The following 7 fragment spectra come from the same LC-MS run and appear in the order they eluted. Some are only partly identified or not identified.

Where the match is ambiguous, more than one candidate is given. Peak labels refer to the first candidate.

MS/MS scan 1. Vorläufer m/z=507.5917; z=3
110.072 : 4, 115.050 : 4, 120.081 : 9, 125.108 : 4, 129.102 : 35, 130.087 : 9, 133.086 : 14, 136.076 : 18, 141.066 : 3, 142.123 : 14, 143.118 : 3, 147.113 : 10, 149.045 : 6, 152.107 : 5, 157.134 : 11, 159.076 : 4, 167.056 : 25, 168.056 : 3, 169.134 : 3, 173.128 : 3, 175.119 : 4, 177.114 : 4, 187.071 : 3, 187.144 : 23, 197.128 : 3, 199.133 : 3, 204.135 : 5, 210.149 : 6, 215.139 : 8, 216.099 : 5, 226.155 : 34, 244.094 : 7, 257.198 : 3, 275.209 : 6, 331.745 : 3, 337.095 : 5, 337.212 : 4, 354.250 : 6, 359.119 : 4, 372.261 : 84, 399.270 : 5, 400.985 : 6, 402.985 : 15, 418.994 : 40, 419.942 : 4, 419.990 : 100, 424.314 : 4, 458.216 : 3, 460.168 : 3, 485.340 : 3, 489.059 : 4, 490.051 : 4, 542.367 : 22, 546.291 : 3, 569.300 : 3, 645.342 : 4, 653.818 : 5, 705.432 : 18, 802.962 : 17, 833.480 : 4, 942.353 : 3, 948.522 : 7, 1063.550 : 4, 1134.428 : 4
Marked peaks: {"y3": 372.26, "y1-H2O": 129.10, "a2": 187.14, "y5": 542.37, "y6": 705.43, "imm. Y": 136.08, "y1": 147.11, "y1-NH3": 130.09, "b2": 215.14, "y8": 948.52, "internal GGE": 244.09, "y2": 275.21, "y3-H2O": 354.25, "internal TGG": 216.10, "y12++": 653.82, "y9": 1063.55, "y7": 833.48, "internal DN(+0.98)Q": 359.12, "b5": 458.22, "b2-H2O": 197.13, "y4": 485.34, "y2-H2O": 257.20}
Assignment: LTGGEDN(+0.98)QYGIPKK [95%]

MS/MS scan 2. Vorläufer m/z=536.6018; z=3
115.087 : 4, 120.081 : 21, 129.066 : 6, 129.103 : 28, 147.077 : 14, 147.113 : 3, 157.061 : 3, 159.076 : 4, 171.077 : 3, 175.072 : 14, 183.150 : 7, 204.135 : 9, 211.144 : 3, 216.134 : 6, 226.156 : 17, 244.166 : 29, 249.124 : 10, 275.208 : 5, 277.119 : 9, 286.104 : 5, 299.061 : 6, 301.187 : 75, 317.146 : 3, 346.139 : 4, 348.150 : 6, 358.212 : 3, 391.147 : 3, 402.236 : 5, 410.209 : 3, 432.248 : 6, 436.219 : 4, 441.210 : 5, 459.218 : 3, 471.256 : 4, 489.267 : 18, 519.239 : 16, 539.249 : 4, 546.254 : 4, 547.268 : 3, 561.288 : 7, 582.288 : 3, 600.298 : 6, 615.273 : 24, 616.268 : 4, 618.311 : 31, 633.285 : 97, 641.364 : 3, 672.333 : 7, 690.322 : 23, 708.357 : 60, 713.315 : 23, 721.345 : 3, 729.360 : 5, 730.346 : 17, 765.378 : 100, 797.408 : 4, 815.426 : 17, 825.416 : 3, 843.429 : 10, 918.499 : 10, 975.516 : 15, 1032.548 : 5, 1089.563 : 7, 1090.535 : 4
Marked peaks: no ion series assigned
Assignment: no reliable match

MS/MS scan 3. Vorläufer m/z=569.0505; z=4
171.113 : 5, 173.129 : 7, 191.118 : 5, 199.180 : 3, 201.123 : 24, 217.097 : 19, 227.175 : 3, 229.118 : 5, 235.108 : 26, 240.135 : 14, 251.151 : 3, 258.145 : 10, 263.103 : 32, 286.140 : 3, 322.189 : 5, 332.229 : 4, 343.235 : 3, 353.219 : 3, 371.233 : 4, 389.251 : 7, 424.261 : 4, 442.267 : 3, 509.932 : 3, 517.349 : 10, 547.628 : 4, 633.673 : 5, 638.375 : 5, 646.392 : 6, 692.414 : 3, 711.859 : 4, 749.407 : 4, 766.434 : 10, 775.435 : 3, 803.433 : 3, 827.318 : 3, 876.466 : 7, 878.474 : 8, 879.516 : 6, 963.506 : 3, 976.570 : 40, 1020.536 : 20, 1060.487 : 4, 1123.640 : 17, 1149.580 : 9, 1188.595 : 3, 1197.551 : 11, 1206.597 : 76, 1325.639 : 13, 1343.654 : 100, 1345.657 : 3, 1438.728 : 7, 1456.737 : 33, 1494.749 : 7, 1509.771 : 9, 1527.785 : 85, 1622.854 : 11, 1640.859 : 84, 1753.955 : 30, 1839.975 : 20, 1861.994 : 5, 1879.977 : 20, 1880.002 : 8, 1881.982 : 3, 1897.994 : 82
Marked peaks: {"y12": 1343.65, "y14": 1527.79, "y15": 1640.86, "y18": 1897.99, "y11": 1206.60, "y13": 1456.74, "b2": 263.10, "y16": 1753.96, "a2": 235.11, "internal SL": 201.12, "y9": 1020.54, "y18-H2O": 1879.98, "internal EK-H2O": 240.14, "y12-H2O": 1325.64, "y15-H2O": 1622.85, "y4": 517.35, "internal EK": 258.15, "y10": 1149.58, "y14-H2O": 1509.77, "y13-H2O": 1438.73, "y3": 389.25, "internal SL-CO": 173.13, "y7": 876.47, "y5": 646.39, "internal ALH": 322.19, "internal LG": 171.11, "internal DL": 229.12, "y15+++": 547.63, "y2": 332.23, "internal LGSL": 371.23, "internal LH": 251.15, "y6": 775.44, "y14+++": 509.93, "y11-H2O": 1188.60, "internal LL-CO": 199.18, "y8": 963.51, "internal DLG": 286.14, "internal LL": 227.18}
Assignment: FDLGSLLALHGEGSTEEKGK(+57.02)K [65%]; alternatively FDLGSLLALHGEGSTEEK(+57.02)GKK [5%]; alternatively FDLGSLLALHGEGSTEEKGKK(+57.02) [5%]; alternatively another sequence or form [25%]
These differ only in where the modification sits.

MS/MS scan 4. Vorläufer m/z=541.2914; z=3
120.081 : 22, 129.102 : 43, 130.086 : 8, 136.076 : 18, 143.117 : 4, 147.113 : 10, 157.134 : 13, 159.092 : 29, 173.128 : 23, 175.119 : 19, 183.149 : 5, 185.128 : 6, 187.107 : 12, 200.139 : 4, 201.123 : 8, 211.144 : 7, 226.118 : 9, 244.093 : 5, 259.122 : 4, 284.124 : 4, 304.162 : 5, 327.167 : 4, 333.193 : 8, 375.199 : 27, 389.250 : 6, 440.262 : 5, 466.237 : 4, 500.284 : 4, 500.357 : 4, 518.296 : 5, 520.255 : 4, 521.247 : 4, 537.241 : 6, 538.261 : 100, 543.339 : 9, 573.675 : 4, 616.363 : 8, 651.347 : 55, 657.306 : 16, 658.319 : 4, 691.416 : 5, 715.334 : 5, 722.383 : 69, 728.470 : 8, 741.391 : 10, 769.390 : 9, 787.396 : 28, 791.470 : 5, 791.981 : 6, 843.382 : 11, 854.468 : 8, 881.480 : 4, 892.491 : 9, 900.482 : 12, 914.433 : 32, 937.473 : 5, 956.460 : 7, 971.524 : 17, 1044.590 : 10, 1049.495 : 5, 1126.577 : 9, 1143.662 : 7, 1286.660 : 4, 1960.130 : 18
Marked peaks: {"y4": 538.26, "y6": 722.38, "y5": 651.35, "b7": 787.40, "y3": 375.20, "imm. F": 120.08, "y1": 175.12, "imm. Y": 136.08, "b9": 971.52, "internal IA-CO": 157.13, "b8": 900.48, "y8": 892.49, "b7-H2O": 769.39, "b3": 389.25, "internal IA": 185.13, "y2": 304.16, "internal PEG": 284.12, "y4-H2O": 520.26}
Assignment: FKLS(+27.99)PEGIAIYAER [65%]; alternatively (+27.99)-FKLSPEGIAIYAER [20%]; alternatively another sequence or form [15%]
These differ only in where the modification sits.

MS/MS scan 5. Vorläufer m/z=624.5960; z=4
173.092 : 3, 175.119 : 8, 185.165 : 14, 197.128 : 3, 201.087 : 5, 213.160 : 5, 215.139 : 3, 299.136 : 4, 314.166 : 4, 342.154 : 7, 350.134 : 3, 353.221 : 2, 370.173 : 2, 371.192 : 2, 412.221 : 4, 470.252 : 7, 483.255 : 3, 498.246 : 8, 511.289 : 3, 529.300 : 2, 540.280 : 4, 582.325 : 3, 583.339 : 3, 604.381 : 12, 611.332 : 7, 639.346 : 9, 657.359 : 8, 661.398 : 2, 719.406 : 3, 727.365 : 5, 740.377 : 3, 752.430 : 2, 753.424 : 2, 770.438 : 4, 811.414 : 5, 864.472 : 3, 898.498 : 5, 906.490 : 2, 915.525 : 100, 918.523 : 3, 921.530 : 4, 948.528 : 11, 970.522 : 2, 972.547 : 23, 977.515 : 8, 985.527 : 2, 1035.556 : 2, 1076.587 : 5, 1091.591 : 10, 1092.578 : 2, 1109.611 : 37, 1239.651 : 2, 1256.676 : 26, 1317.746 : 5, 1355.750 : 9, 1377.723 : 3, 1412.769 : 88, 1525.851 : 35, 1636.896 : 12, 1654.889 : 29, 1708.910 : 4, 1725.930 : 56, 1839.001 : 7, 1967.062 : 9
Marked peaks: {"y8": 915.53, "y12": 1412.77, "y15": 1725.93, "y9": 1109.61, "y13": 1525.85, "y14": 1654.89, "y10": 1256.68, "a2": 185.17, "y5": 604.38, "y14-H2O": 1636.90, "y17++": 948.53, "y9-H2O": 1091.59, "y11": 1355.75, "b8-H2O": 639.35, "y18": 1967.06, "b8": 657.36, "internal GVFH(+57.02)": 498.25, "y1": 175.12, "y16": 1839.00, "internal FH(+57.02)": 342.15, "b2": 213.16, "y8-NH3": 898.50, "internal AE": 201.09, "b9": 770.44, "y15-NH3": 1708.91, "internal AT": 173.09, "b6-H2O": 511.29, "internal PV": 197.13, "y6": 719.41, "internal TI": 215.14, "b7-H2O": 582.33, "internal GIAE": 371.19, "b9-H2O": 752.43, "b11": 970.52, "b6": 529.30, "y9-NH3": 1092.58, "y10-NH3": 1239.65}
Assignment: VLGSATAGIAEIGVFH(+57.02)PVDTISKR [75%]; alternatively another sequence or form [25%]

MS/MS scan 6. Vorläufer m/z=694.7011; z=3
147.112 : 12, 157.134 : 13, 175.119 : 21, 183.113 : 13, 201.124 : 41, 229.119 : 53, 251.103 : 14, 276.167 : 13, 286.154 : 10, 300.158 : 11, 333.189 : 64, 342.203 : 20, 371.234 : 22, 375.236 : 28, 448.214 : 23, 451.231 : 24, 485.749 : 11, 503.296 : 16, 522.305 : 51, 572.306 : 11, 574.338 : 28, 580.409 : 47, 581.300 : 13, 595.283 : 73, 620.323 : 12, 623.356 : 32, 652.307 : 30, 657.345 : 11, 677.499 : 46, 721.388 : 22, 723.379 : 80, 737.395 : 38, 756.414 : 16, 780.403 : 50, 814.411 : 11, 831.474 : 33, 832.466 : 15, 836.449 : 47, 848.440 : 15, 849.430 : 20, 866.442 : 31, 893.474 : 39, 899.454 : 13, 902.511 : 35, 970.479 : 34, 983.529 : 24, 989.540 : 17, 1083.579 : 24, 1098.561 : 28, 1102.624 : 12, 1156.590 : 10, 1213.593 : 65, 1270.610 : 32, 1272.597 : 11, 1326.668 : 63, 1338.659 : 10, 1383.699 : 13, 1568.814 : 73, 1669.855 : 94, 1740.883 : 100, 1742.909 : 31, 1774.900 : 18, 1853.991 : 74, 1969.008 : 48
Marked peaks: {"y15": 1740.88, "y14": 1669.86, "y6": 723.38, "y16": 1853.99, "y5": 595.28, "y13": 1568.81, "y10": 1213.59, "y3": 333.19, "y11": 1326.67, "b2": 229.12, "y17": 1969.01, "a2": 201.12, "b15-H2O++": 866.44, "y9": 1098.56, "y8": 983.53, "y4": 448.21, "y1": 175.12, "b3": 342.20, "internal DLA": 300.16}
Assignment: IDLATGK(+57.02)IDDFIKFDTGR [50%]; alternatively IDLATGKID(+57.02)DFIKFDTGR [25%]; alternatively another sequence or form [25%]
These differ only in where the modification sits.

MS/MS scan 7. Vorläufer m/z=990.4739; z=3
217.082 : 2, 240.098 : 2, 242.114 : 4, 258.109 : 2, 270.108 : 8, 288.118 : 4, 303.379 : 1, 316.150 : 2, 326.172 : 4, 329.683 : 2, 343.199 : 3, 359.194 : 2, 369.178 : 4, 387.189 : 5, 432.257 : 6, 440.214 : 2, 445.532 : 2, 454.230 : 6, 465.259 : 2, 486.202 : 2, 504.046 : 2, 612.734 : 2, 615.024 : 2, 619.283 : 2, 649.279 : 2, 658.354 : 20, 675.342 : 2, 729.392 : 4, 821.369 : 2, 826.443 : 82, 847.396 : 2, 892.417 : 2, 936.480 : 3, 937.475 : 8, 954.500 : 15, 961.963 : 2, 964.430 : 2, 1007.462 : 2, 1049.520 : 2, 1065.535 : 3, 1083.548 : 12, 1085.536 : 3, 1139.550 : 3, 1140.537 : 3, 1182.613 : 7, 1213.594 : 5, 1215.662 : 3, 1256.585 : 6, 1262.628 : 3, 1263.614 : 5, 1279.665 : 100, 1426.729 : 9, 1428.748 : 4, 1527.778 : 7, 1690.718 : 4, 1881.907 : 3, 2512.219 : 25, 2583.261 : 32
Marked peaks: {"y12": 1279.67, "y8": 826.44, "y24": 2583.26, "y23": 2512.22, "y6": 658.35, "y9": 954.50, "y10": 1083.55, "y13": 1426.73, "y9-NH3": 937.48, "b3-H2O": 270.11, "y14": 1527.78, "y11": 1182.61, "internal PVEQ": 454.23, "y4": 432.26, "y23++": 1256.59, "b4": 387.19, "internal PVE": 326.17, "b3": 288.12, "y7": 729.39, "b4-H2O": 369.18, "y12-NH3": 1262.63, "y10-H2O": 1065.54, "y21++": 1139.55, "y9-H2O": 936.48, "internal EQ": 258.11, "internal SEV": 316.15, "b8": 821.37, "a4": 359.19, "b5-H2O": 440.21, "internal SE": 217.08, "internal EQ-H2O": 240.10, "y6++": 329.68}
Assignment: ASEVASFEQVDVSATFPVEQPAPESGLR with a sodium ion in place of a proton (+21.982 Da); the site is not settled [90%]

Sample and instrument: The sample was prepared from Candida albicans. Recorded for this sample: strain: T0; genotype: wild type; material: cells; medium: YPD; time: exponential phase (OD 1.0-1.5). The proteins were cleaved with trypsin. Note that the instrument was Q Exactive.